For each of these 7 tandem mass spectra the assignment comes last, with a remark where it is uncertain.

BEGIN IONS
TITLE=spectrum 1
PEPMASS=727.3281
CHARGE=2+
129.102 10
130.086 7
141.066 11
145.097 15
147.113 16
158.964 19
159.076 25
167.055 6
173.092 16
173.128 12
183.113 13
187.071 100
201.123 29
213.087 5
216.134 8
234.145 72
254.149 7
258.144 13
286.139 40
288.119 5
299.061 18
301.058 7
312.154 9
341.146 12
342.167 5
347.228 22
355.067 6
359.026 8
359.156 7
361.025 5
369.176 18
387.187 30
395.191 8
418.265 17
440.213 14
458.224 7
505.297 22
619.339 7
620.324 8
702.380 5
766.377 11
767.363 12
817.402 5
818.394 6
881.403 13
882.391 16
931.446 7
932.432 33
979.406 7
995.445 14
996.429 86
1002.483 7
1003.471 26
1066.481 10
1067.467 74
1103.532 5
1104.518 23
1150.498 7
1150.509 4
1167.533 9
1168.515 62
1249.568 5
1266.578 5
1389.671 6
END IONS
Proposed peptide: GEVTANDM[Oxidation]N[Deamidated]SAISK 70%; alternatively GEVTAN[Deamidated]DM[Oxidation]NSAISK 25%
Neutral mass: 1452.642 Da
Peak identities for the first candidate:
129.102,y1-H2O+
130.086,y1-NH3+
145.097,internal TA-CO
147.113,y1+
159.076,a2+
173.092,internal TA
173.128,internal VT-CO
183.113,internal VT-H2O
187.071,b2+
201.123,internal VT
216.134,y2-H2O+
234.145,y2+
258.144,a3+
286.139,b3+
347.228,y3+
369.176,b4-H2O+
387.187,b4+
418.265,y4+
440.213,b5-H2O+
458.224,b5+
505.297,y5+
620.324,y6+
767.363,y7+
818.394,y8-CH4SO+
882.391,y8+
932.432,y9-CH4SO+
979.406,y9-NH3+
996.429,y9+
1003.471,y10-CH4SO+
1067.467,y10+
1104.518,y11-CH4SO+
1150.509,y11-H2O+
1168.515,y11+
1249.568,y12-H2O+

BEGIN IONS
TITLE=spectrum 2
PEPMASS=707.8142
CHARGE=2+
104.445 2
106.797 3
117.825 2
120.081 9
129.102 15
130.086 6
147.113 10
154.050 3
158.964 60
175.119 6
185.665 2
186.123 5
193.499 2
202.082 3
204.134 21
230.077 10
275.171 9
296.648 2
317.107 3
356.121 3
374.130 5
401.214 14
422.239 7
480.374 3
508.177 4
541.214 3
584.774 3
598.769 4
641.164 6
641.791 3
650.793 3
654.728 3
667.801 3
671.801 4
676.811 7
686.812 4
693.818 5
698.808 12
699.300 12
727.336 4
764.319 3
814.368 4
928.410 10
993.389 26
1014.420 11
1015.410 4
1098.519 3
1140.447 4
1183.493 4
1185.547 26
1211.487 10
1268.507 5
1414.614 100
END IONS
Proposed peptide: NDSGINSPADFAGK and a sodium ion in place of a proton (+21.982 Da), position not fixed by the fragments 90%
Neutral mass: 1413.614 Da
Peak identities:
120.081,immonium F
129.102,y1-H2O+
130.086,y1-NH3+
147.113,y1+
186.123,y2-H2O+
202.082,a2+
204.134,y2+
230.077,b2+
275.171,y3+
317.107,b3+
356.121,b4-H2O+
374.130,b4+
422.239,y4+
584.774,y12-NH3++
641.791,y13-H2O++
650.793,y13++
698.808,precursor-H2O++
699.300,precursor-NH3++
727.336,y7+
814.368,y8+
928.410,y9+
993.389,b10+
1098.519,y11+
1140.447,b11+
1183.493,a12+
1185.547,y12+
1211.487,b12+
1268.507,b13+
1414.614,precursor+

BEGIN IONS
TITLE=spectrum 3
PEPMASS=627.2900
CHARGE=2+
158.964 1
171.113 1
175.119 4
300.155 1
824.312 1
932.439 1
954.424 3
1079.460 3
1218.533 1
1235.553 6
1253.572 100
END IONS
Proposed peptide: VAEIGENSAGER, carrying a sodium ion in place of a proton (+21.982 Da) at an undetermined site 40%
Neutral mass: 1252.565 Da
Peak identities:
171.113,b2+
175.119,y1+
932.439,y9+
1079.460,b11+
1253.572,precursor+

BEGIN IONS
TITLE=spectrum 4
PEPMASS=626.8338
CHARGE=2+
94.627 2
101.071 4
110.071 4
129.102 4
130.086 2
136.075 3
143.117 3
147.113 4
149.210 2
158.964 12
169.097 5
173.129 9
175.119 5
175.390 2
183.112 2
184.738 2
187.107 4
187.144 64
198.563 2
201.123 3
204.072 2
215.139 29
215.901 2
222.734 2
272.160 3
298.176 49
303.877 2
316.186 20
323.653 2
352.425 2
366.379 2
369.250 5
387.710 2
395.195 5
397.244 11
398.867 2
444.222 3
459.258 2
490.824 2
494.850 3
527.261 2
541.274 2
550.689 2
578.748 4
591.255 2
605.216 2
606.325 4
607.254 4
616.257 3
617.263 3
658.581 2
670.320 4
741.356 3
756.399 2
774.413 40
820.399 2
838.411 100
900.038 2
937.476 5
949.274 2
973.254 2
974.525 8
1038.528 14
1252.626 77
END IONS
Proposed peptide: TITVPAFQM[Oxidation]TK 99%
Cleavages seen: 7 of 10
Neutral mass: 1251.653 Da
Peak identities:
101.071,immonium Q
129.102,y1-H2O+
130.086,y1-NH3+
147.113,y1+
169.097,internal PA
173.129,internal TV-CO
183.112,internal TV-H2O
187.144,a2+
201.123,internal TV
215.139,b2+
298.176,b3-H2O+
316.186,b3+
395.195,y3+
397.244,b4-H2O+
444.222,internal PAFQ
459.258,y4-CH4SO+
591.255,internal PAFQM[Oxidation]
606.325,y5-CH4SO+
670.320,y5+
741.356,y6+
774.413,y7-CH4SO+
820.399,y7-H2O+
838.411,y7+
937.476,y8+
974.525,y9-CH4SO+
1038.528,y9+

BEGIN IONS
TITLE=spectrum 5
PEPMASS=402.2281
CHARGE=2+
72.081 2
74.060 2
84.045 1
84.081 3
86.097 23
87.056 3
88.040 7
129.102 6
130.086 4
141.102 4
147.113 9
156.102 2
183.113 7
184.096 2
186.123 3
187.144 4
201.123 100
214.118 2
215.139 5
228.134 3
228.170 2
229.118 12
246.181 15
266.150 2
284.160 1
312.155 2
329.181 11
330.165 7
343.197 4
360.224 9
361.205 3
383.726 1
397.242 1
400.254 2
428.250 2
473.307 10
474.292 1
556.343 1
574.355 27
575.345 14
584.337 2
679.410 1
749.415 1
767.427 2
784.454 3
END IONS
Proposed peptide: DLTLN[Deamidated]VK 75%; alternatively DLTLNVK isolated at M+1 10%
Neutral mass: 802.442 Da
Peak identities for the first candidate:
72.081,immonium V
74.060,immonium T
84.081,immonium K-NH3
86.097,immonium L/I
88.040,a1+
129.102,y1-H2O+
130.086,y1-NH3+
147.113,y1+
187.144,internal LT-CO
201.123,a2+
215.139,internal LT
228.170,y2-H2O+
229.118,b2+
246.181,y2+
312.155,b3-H2O+
330.165,b3+
343.197,y3-H2O+
361.205,y3+
474.292,y4+
575.345,y5+

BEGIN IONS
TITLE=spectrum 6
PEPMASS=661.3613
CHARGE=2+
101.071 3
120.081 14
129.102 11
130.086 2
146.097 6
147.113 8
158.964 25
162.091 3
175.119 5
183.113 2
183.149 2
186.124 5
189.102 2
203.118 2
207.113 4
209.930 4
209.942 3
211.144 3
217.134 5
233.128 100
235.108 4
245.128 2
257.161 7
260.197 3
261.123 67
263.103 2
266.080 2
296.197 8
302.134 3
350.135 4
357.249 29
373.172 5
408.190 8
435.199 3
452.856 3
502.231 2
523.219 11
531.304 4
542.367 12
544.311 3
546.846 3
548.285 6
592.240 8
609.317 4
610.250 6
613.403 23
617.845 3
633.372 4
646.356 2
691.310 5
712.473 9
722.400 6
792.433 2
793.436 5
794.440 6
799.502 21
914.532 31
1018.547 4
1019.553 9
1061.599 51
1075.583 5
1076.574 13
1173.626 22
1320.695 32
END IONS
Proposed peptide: [Delta:H(2)C(2)]-SFFDSVAGKPLK 45%
Neutral mass: 1320.708 Da
Peak identities:
120.081,immonium F
129.102,y1-H2O+
130.086,y1-NH3+
147.113,y1+
183.149,internal PL-CO
186.124,internal GK
211.144,internal PL
233.128,a2+
235.108,internal FD-CO
257.161,internal AGK
260.197,y2+
261.123,b2+
263.103,internal FD
302.134,internal DSV
350.135,internal FDS
357.249,y3+
373.172,internal DSVA
408.190,b3+
523.219,b4+
531.304,y10++
542.367,y5+
592.240,b5-H2O+
610.250,b5+
613.403,y6+
691.310,b6-H2O+
712.473,y7+
799.502,y8+
914.532,y9+
1061.599,y10+

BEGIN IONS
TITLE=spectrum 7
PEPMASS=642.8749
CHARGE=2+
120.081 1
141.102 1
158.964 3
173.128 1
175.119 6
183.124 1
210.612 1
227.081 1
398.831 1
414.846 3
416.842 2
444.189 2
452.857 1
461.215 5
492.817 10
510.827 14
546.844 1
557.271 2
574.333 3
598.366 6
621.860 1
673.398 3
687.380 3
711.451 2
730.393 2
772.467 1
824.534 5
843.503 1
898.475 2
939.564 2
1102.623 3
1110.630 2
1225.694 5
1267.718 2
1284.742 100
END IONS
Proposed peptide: [Delta:H(2)C(2)]-RYDLIPNIVR 90%
Cleavages seen: 7 of 9
Neutral mass: 1283.735 Da
Peak identities:
175.119,y1+
183.124,b1+
444.189,b3-NH3+
461.215,b3+
557.271,b4-NH3+
598.366,y5+
687.380,b5+
711.451,y6+
824.534,y7+
898.475,b7+
939.564,y8+
1102.623,y9+
1110.630,b9+
1284.742,precursor+

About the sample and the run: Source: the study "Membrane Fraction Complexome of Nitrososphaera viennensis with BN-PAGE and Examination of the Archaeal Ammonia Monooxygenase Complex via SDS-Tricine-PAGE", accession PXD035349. Origin (species): Nitrososphaera viennensis EN76. The digest was prepared with trypsin. The instrument was Q Exactive HF. Note that fragments of known charge are reported as if singly charged.